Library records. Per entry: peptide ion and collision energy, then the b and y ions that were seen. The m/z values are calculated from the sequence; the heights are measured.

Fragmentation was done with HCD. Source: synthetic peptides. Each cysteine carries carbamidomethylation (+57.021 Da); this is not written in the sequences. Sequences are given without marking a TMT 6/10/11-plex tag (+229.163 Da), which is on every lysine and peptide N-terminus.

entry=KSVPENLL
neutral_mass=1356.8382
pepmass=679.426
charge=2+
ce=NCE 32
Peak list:
pico 245.186 intens. 50 <y2>
pico 435.794 intens. 20 <b4 2+>
pico 500.316 intens. 390 <b5 2+>
pico 557.337 intens. 999 <b6 2+>
pico 585.324 intens. 90 <y5>
pico 587.428 intens. 100 <b1>
pico 613.879 intens. 310 <b7 2+>
pico 674.460 intens. 160 <b2>
pico 773.529 intens. 230 <b3>
pico 999.624 intens. 50 <b5>
pico 1113.667 intens. 70 <b6>
//

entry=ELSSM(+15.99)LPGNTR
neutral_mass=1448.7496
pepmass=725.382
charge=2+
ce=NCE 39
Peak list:
pico 175.119 intens. 639 <y1>
pico 276.167 intens. 150 <y2>
pico 359.213 intens. 999 <b1>
pico 390.210 intens. 40 <y3>
pico 447.231 intens. 40 <y4>
pico 472.297 intens. 420 <b2>
pico 544.284 intens. 529 <y5>
pico 559.329 intens. 300 <b3>
pico 646.361 intens. 380 <b4>
pico 657.368 intens. 230 <y6>
pico 793.396 intens. 220 <b5>
pico 906.480 intens. 130 <b6>
pico 978.467 intens. 50 <y9>
pico 1091.551 intens. 50 <y10>
//

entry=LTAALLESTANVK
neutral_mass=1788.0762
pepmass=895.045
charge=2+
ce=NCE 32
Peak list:
pico 343.254 intens. 689 <b1>
pico 376.276 intens. 849 <y1>
pico 444.302 intens. 440 <b2>
pico 475.344 intens. 290 <y2>
pico 515.339 intens. 539 <b3>
pico 586.376 intens. 969 <b4>
pico 589.387 intens. 370 <y3>
pico 660.424 intens. 330 <y4>
pico 699.460 intens. 999 <b5>
pico 761.472 intens. 260 <y5>
pico 812.544 intens. 619 <b6>
pico 848.504 intens. 659 <y6>
pico 941.587 intens. 579 <b7>
pico 977.547 intens. 669 <y7>
pico 1028.619 intens. 200 <b8>
pico 1090.631 intens. 629 <y8>
pico 1129.667 intens. 70 <b9>
pico 1200.704 intens. 80 <b10>
pico 1203.715 intens. 400 <y9>
pico 1274.752 intens. 290 <y10>
pico 1314.747 intens. 190 <b11>
pico 1345.789 intens. 220 <y11>
pico 1413.815 intens. 210 <b12>
pico 1446.837 intens. 390 <y12>
//

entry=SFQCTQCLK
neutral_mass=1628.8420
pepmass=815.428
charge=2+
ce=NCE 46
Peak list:
pico 317.202 intens. 999 <b1>
pico 376.276 intens. 509 <y1>
pico 464.271 intens. 559 <b2>
pico 489.360 intens. 190 <y2>
pico 592.329 intens. 490 <b3>
pico 649.390 intens. 130 <y3>
pico 752.360 intens. 270 <b4>
pico 777.449 intens. 60 <y4>
pico 853.408 intens. 120 <b5>
pico 878.497 intens. 50 <y5>
pico 981.466 intens. 80 <b6>
pico 1038.527 intens. 60 <y6>
//

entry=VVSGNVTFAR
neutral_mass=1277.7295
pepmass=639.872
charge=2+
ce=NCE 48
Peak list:
pico 175.119 intens. 999 <y1>
pico 246.156 intens. 150 <y2>
pico 329.239 intens. 719 <b1>
pico 393.224 intens. 90 <y3>
pico 428.307 intens. 270 <b2>
pico 494.272 intens. 60 <y4>
pico 515.339 intens. 130 <b3>
pico 572.361 intens. 200 <b4>
pico 593.341 intens. 30 <y5>
pico 686.403 intens. 509 <b5>
pico 764.405 intens. 30 <y7>
pico 785.472 intens. 70 <b6>
pico 851.437 intens. 50 <y8>
pico 886.520 intens. 20 <b7>
pico 950.505 intens. 60 <y9>
pico 1104.625 intens. 10 <b9>
//

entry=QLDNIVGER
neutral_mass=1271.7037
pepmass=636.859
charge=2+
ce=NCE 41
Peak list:
pico 175.119 intens. 729 <y1>
pico 304.162 intens. 40 <y2>
pico 358.229 intens. 480 <b1>
pico 361.183 intens. 130 <y3>
pico 460.251 intens. 130 <y4>
pico 471.313 intens. 160 <b2>
pico 573.336 intens. 70 <y5>
pico 586.340 intens. 579 <b3>
pico 687.378 intens. 759 <y6>
pico 700.383 intens. 999 <b4>
pico 802.405 intens. 120 <y7>
pico 813.467 intens. 340 <b5>
pico 912.535 intens. 70 <b6>
pico 915.489 intens. 210 <y8>
pico 969.557 intens. 50 <b7>
//

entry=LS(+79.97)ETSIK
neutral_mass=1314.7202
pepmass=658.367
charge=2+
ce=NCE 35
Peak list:
pico 343.254 intens. 789 <b1>
pico 376.276 intens. 999 <y1>
pico 489.360 intens. 270 <y2>
pico 510.253 intens. 90 <b2>
pico 576.392 intens. 390 <y3>
pico 639.295 intens. 60 <b3>
pico 677.440 intens. 430 <y4>
pico 740.343 intens. 20 <b4>
pico 806.482 intens. 340 <y5>
pico 973.480 intens. 30 <y6>
//

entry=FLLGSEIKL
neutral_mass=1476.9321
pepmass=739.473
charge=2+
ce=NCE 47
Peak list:
pico 377.239 intens. 999 <b1>
pico 489.360 intens. 230 <y2>
pico 490.323 intens. 420 <b2>
pico 602.444 intens. 70 <y3>
pico 603.407 intens. 110 <b3>
pico 660.428 intens. 90 <b4>
pico 731.486 intens. 20 <y4>
pico 747.460 intens. 70 <b5>
pico 818.518 intens. 20 <y5>
pico 875.540 intens. 60 <y6>
pico 876.503 intens. 110 <b6>
pico 988.624 intens. 30 <y7>
pico 1101.708 intens. 10 <y8>
//

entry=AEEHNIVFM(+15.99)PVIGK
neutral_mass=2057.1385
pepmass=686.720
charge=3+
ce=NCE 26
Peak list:
pico 348.679 intens. 40 <b4 2+>
pico 371.755 intens. 220 <y5 2+>
pico 376.276 intens. 40 <y1>
pico 405.701 intens. 529 <b5 2+>
pico 430.250 intens. 10 <b2>
pico 433.297 intens. 340 <y2>
pico 445.273 intens. 100 <y6 2+>
pico 462.243 intens. 659 <b6 2+>
pico 511.777 intens. 619 <b7 2+>
pico 518.807 intens. 40 <y7 2+>
pico 546.381 intens. 370 <y3>
pico 559.292 intens. 20 <b3>
pico 585.311 intens. 440 <b8 2+>
pico 645.450 intens. 70 <y4>
pico 658.829 intens. 829 <b9 2+>
pico 696.351 intens. 50 <b4>
pico 707.355 intens. 30 <b10 2+>
pico 742.502 intens. 999 <y5>
pico 756.890 intens. 150 <b11 2+>
pico 810.394 intens. 50 <b5>
pico 813.432 intens. 60 <b12 2+>
pico 889.538 intens. 120 <y6>
pico 923.478 intens. 110 <b6>
pico 1022.547 intens. 160 <b7>
pico 1036.606 intens. 170 <y7>
pico 1135.675 intens. 50 <y8>
pico 1169.615 intens. 80 <b8>
pico 1316.651 intens. 70 <b9>
//